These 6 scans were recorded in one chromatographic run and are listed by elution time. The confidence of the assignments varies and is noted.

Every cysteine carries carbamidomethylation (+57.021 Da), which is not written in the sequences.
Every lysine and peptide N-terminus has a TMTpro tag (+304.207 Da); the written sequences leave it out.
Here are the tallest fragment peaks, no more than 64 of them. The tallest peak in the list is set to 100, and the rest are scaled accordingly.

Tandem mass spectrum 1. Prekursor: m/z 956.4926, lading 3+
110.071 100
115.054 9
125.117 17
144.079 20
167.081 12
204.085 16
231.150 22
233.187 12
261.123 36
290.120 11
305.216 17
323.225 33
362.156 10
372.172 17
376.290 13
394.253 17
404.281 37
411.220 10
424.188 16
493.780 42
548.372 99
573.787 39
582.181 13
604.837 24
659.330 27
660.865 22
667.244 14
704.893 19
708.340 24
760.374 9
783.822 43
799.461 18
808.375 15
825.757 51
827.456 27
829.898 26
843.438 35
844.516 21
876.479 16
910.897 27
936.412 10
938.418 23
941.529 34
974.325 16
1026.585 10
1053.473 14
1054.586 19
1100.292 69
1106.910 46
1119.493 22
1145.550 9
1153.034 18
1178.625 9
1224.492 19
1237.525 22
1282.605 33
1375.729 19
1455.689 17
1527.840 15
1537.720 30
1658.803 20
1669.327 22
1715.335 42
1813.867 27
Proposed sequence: VPYYINHQAQTTCWDHPK picked at isotope +1
Posterior probability: 45%
Not ruled out: none of these 55%
Annotated peaks: 110.071 [imm H], 305.216 [whole tag], 376.290 [a(1)], 404.281 [b(1)], 424.188 [internal PYY], 548.372 [y(2)], 573.787 [y(6)++], 799.461 [a(4)], 827.456 [b(4)], 829.898 [y(11)-NH3++], 1026.585 [a(6)], 1054.586 [b(6)]

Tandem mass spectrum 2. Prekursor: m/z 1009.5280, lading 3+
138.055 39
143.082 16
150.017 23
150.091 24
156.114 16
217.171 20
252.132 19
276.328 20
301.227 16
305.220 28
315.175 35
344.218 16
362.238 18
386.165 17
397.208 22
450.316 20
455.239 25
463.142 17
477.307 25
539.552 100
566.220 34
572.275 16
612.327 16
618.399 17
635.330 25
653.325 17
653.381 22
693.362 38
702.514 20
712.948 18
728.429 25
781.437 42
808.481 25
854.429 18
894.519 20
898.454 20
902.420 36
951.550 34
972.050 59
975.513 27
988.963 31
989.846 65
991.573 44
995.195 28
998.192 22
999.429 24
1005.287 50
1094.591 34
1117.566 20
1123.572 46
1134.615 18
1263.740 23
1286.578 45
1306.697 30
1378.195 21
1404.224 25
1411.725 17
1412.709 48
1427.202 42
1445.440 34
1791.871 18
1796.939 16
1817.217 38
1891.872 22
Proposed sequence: FCAN[+0.9840]TCVECRKPIGADSK
Posterior probability: 50%
Not ruled out: FCANTCVECRKPIGADSK picked at isotope +1 10%; none of these 40%
Annotated peaks, assuming the first: 653.381 [y(3)], 781.437 [y(5)], 894.519 [y(6)], 991.573 [y(7)], 1123.572 [b(13)++]

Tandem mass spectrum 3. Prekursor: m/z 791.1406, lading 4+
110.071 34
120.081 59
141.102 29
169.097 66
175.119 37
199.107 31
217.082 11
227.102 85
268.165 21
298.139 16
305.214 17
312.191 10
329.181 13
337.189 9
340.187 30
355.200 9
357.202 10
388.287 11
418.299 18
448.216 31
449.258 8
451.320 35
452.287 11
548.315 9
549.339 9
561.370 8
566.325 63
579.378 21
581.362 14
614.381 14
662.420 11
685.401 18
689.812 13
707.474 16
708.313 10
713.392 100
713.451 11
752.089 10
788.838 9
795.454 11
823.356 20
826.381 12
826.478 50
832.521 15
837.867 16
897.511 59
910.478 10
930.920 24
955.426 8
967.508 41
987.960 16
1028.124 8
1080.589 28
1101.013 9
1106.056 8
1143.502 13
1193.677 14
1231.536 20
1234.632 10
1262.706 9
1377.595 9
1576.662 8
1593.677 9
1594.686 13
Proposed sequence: FNFLAPELPAVSEFSTSETM[+15.9949]GHSADR picked at isotope +1
Posterior probability: 70%
Not ruled out: none of these 30%
Annotated peaks: 110.071 [imm H], 120.081 [imm F], 175.119 [y(1)], 268.165 [internal PAV], 298.139 [internal APE], 305.214 [whole tag], 340.187 [internal PEL], 355.200 [internal PAVS], 448.216 [y(4)], 452.287 [b(1)], 548.315 [b(2)-H2O], 566.325 [b(2)], 685.401 [a(3)], 713.392 [b(3)], 826.381 [y(8)-CH4SO], 826.478 [b(4)], 897.511 [b(5)], 955.426 [y(9)-CH4SO], 1143.502 [y(11)-CH4SO], 1377.595 [y(13)-CH4SO], 1593.677 [y(15)-CH4SO], 1594.686 [y(15)-CH4SO 13C]

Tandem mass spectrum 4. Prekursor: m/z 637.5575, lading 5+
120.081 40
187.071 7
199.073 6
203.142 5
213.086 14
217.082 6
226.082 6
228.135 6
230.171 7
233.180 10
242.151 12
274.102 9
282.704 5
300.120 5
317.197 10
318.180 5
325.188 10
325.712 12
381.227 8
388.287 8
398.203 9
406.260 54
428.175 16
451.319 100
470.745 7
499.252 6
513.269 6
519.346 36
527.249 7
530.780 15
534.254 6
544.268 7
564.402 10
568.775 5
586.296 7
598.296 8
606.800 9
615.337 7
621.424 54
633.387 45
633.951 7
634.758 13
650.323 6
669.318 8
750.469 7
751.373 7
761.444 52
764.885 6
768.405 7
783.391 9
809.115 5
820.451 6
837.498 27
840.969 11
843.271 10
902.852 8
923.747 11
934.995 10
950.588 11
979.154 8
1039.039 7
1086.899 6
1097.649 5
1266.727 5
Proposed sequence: TLNQPDSQLQLTTGNGLFLSEGLK picked at isotope +1
Posterior probability: 90%
PTMs: only the fixed ones; Explained intensity: 63%; From protein: Alpha-1-antitrypsin (SERPINA1, P01009); Position in protein: 126-149
Annotated peaks: 120.081 [imm F], 187.071 [internal EG], 213.086 [internal PD], 217.082 [internal SE], 228.135 [internal LN], 242.151 [internal QL], 274.102 [internal SEG], 282.704 [y(2)++], 300.120 [internal PDS], 318.180 [internal GLF], 406.260 [b(1)], 428.175 [internal QPDS], 451.319 [y(1)], 519.346 [b(2)], 564.402 [y(2)], 621.424 [y(3)], 633.387 [b(3)], 633.951 [prec-NH3^5], 669.318 [internal PDSQLQ], 750.469 [y(4)], 761.444 [b(4)], 837.498 [y(5)], 950.588 [y(6)], 1097.649 [y(7)]

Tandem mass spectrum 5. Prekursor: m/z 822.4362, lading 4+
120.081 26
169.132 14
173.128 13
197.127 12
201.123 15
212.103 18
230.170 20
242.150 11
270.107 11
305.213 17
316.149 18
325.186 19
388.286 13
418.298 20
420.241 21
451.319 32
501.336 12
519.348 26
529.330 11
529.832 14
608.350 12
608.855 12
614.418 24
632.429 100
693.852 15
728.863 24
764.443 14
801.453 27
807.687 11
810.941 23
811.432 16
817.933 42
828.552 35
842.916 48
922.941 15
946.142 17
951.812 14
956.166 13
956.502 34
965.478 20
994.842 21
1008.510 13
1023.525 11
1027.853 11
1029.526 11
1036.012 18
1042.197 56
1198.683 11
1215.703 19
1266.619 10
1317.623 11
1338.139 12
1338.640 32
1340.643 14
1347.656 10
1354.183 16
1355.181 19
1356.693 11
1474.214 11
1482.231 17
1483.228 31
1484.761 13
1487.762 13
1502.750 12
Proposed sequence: not identified

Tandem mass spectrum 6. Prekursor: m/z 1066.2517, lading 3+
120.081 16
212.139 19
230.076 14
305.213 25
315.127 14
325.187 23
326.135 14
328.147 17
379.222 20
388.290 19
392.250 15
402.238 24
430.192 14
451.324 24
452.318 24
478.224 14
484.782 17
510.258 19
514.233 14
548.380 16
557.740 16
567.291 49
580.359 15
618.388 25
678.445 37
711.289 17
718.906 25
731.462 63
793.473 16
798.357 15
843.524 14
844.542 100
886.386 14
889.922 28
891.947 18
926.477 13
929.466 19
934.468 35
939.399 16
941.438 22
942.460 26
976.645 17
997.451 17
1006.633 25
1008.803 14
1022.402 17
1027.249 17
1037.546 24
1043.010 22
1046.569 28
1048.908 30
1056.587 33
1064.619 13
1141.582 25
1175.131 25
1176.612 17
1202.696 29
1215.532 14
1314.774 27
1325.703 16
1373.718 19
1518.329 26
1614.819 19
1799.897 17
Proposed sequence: ALEIIPRQLCDN[+0.9840]AGFDATNILNK picked at isotope +1
Posterior probability: 35%
Not ruled out: ALEIIPRQ[+0.9840]LCDNAGFDATNILNK picked at isotope +1 10%; none of these 55%
Annotated peaks, assuming the first: 120.081 [imm F], 451.324 [y(1)], 618.388 [b(3)], 678.445 [y(3)], 731.462 [b(4)], 844.542 [b(5)], 929.466 [y(14)++], 1006.633 [y(6)], 1176.612 [y(18)++]

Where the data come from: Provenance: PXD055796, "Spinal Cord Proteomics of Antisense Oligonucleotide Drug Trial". The sample analysed here came from Homo sapiens. Sample details: run type: fraction series; material: spinal cord tissue; extract: high-pH reversed-phase peptide fraction; fraction: 06. Proteins were subjected to digestion with trypsin. Fragmentation by HCD; spectra measured on Orbitrap Astral.